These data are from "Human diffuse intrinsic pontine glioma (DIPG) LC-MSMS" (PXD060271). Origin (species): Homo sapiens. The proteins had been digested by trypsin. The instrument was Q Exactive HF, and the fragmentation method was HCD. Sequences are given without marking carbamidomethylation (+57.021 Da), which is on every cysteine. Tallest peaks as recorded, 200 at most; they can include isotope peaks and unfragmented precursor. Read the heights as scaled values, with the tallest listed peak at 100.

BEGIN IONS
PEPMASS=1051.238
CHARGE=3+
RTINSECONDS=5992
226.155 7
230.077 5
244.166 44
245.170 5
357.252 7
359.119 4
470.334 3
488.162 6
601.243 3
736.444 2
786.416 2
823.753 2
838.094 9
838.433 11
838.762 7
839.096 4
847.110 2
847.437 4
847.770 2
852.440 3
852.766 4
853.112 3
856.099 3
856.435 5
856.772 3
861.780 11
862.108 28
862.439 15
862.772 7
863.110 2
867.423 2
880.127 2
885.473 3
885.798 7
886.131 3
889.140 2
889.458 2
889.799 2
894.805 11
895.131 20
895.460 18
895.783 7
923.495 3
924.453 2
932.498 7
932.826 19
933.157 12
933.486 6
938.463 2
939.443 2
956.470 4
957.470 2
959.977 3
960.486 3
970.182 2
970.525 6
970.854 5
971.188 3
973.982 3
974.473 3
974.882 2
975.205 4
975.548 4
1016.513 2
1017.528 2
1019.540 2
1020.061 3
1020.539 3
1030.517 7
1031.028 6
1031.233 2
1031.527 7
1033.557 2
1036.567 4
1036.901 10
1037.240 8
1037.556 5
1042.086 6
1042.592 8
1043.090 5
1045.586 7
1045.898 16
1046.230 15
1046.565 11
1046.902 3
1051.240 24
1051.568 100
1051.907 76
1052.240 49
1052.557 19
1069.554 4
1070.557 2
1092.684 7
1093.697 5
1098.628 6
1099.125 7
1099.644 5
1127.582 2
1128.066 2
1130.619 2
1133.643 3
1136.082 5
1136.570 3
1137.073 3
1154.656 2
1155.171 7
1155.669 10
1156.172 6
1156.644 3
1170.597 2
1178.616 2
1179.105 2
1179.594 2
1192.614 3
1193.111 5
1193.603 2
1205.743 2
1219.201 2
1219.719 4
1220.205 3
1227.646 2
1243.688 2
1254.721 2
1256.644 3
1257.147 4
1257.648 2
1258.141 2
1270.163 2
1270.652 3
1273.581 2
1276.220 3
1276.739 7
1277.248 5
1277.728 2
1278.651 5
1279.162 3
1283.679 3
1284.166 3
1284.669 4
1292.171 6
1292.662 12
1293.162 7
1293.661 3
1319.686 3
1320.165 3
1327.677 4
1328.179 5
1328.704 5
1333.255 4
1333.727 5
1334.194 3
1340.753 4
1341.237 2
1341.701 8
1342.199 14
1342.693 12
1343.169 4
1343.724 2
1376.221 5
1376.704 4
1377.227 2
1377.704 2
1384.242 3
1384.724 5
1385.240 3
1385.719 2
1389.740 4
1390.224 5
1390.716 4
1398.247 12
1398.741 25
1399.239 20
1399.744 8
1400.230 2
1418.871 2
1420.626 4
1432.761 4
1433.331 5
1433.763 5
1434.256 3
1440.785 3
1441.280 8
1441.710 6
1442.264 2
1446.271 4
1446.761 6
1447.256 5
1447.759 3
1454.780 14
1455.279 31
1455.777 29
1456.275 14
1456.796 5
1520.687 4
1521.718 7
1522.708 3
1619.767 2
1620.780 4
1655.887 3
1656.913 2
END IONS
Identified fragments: none
Proposed sequence: no confident match